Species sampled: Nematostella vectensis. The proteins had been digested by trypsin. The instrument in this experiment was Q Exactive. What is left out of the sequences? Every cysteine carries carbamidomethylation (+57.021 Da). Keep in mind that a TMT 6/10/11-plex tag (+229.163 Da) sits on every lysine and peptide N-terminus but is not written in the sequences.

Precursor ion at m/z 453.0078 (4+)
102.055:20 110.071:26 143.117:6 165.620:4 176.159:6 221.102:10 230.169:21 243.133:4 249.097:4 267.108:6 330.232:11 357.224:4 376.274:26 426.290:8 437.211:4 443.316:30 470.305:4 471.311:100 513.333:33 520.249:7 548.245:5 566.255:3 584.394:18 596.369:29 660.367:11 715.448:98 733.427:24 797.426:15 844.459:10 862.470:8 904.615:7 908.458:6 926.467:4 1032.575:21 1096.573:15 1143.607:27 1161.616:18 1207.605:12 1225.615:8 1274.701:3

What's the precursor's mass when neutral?
1808.002 Da. Working: subtract the proton mass 1.00728 from the m/z, then multiply by 4.

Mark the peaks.
376.274: y(1) +K, 513.333: y(2) +H, 660.367: y(3) +M[Oxidation], 797.426: y(4) +H, 926.467: y(5) +E, 1096.573: y(7) +GL, 1225.615: y(8) +E, 471.311: b(2) +QI, 584.394: b(3) +L, 596.369: y(3)-CH4SO, 733.427: y(4)-CH4SO, 862.470: y(5)-CH4SO, 908.458: y(5)-H2O, 1032.575: y(7)-CH4SO, 1161.616: y(8)-CH4SO, 1207.605: y(8)-H2O, 1274.701: y(9)-CH4SO, 330.232: a(1), 443.316: a(2), 243.133: int(LE), 249.097: int(EH-H2O), 267.108: int(EH), 437.211: int(GLEH), 102.055: imm E, 110.071: imm H, 230.169: cleaved tag

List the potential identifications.
  QILEGLEHM[Oxidation]HK (very high)

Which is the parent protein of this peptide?
Obscurin (obscurin, I2G9D9), residues 379 to 389 (other genes whose proteins hold it: 1).

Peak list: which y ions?
y1, y2, y3, y4, y5, y7 and y8.

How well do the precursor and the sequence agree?
That is an error of 0.0 ppm, since the calculated m/z is 453.0078.